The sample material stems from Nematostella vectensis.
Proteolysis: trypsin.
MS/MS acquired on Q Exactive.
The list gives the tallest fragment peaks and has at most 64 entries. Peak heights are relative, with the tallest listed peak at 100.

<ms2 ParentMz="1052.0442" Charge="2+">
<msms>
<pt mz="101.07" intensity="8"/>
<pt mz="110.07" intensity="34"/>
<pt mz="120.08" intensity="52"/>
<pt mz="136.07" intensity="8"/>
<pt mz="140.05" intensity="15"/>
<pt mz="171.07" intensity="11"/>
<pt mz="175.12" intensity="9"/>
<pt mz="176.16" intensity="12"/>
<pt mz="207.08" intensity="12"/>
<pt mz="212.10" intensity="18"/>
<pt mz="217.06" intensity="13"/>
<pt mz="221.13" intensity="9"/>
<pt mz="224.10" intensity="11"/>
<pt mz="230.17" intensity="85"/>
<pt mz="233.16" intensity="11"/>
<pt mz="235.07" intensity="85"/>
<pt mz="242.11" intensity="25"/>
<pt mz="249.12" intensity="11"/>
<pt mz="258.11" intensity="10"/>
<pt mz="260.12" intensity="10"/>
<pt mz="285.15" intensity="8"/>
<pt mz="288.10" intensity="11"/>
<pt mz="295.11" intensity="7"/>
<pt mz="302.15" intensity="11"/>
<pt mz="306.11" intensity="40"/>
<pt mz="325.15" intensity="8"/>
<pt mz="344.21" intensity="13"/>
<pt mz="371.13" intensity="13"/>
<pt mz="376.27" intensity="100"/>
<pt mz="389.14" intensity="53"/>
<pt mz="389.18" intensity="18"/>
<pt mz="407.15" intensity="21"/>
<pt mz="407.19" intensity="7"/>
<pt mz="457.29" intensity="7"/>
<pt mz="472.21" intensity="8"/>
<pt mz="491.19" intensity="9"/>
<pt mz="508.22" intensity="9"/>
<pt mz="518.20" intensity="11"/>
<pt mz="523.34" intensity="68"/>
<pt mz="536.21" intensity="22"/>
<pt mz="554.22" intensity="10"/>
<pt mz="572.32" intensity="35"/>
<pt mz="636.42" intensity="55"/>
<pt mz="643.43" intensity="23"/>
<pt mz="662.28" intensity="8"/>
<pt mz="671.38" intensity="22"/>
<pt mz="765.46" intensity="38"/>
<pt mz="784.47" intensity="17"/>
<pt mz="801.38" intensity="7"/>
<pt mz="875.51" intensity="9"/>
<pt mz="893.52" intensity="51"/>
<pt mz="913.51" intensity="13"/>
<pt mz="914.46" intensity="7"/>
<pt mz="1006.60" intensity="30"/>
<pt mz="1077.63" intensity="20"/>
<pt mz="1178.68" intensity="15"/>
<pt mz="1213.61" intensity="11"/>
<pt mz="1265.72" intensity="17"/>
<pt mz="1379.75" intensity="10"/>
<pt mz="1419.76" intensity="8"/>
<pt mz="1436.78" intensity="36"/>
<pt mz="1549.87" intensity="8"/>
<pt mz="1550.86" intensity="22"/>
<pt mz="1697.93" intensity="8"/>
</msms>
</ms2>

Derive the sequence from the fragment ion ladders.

Taking the precursor at m/z 1052.0442 with its charge of 2+, we get a neutral mass of 2102.074 Da.

In the y series, reading runs from the C-terminus and begins at water plus a proton (19.018):
y1 376.27: +357.25 = K(+229.16)
y2 523.34: +147.07 = F
y3 636.42: +113.08 = L/I
y4 765.46: +129.04 = E
y5 893.52: +128.06 = Q
y6 1006.60: +113.08 = L/I
y7 1077.63: +71.03 = A
y8 1178.68: +101.05 = T
y9 1265.72: +87.04 = S
y10 1379.75: +114.03 = N
y11 1436.78: +57.03 = G
y12 1549.87: +113.09 = L/I
Taking the last y ion from MH+ leaves 553.21 = a stretch of undetermined residues

b series, reading in from the N-terminus, initial value a proton (1.007):
b2 235.07: +234.06 = a gap (could be M(+15.99) + S, in either order)
b3 306.11: +71.04 = A
b4 407.15: +101.04 = T
b5 554.22: +147.07 = F

So far the sequence reads [gap 234.06]ATFLGNSTALQELFK[TMT6plex], with masses in place of the unread parts. L is written for L/I.

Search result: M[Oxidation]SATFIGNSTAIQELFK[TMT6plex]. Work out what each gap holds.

234.06: M[Oxidation]S, 234.067 by calculation
Calculated mass 2102.092 Da; observed 2102.074 Da.

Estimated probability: 0.99
Fragment matches: {"y1": 376.27, "y2": 523.34, "y3": 636.42, "y4": 765.46, "y5": 893.52, "y6": 1006.60, "y7": 1077.63, "y8": 1178.68, "y9": 1265.72, "y10": 1379.75, "y11": 1436.78, "y12": 1549.87, "b2": 235.07, "b3": 306.11, "b4": 407.15, "b5": 554.22, "y5-18": 875.51, "y11-17": 1419.76, "b2-64": 171.07, "b2-18": 217.06, "b3-64": 242.11, "b3-18": 288.10, "b4-18": 389.14, "b5-18": 536.21, "a2": 207.08, "internal TF-28": 221.13, "internal TF": 249.12, "internal QE": 258.11, "internal SAT": 260.12, "internal IGN": 285.15, "internal SATF": 407.19, "Q immonium": 101.07, "F immonium": 120.08, "cleaved tag": 230.17}